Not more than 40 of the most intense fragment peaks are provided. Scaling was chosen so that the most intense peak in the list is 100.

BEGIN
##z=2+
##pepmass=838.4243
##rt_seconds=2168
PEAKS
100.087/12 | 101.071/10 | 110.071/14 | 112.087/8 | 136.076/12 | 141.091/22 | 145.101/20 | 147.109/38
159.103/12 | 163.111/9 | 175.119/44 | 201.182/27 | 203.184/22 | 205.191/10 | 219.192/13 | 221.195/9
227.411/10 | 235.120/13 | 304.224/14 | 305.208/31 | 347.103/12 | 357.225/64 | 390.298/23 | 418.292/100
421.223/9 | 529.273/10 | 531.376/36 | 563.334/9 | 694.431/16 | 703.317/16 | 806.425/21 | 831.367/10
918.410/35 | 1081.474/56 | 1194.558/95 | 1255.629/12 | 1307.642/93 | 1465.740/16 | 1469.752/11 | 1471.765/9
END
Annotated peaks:
m/z 175.119: y1
m/z 421.223: y3
m/z 418.292: b1
m/z 531.376: b2
m/z 694.431: b3
m/z 1255.629: b8
m/z 357.225: y3-CH4SO
m/z 529.273: y5-CH4SO
m/z 703.317: y6-CH4SO
m/z 918.410: y8-CH4SO
m/z 1081.474: y9-CH4SO
m/z 1194.558: y10-CH4SO
m/z 390.298: a1
m/z 806.425: parent-CH4SO++
m/z 347.103: int. C[+71.0371]GD
m/z 101.071: imm. Q
m/z 112.087: imm. R-NH3
m/z 136.076: imm. Y
Match: [+304.2054]-ILYSQC[+71.0371]GDVM[+15.9949]R
Reliability: 50%

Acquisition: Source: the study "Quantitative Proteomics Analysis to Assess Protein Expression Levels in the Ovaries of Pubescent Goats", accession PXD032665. The biological source of the sample is Capra hircus. Sample conditions: strain: Anhui white goat; material: ovary; itraq mix: prepubertal and pubertal ovaries. The proteins were cleaved with trypsin. MS/MS acquired on Q Exactive HF.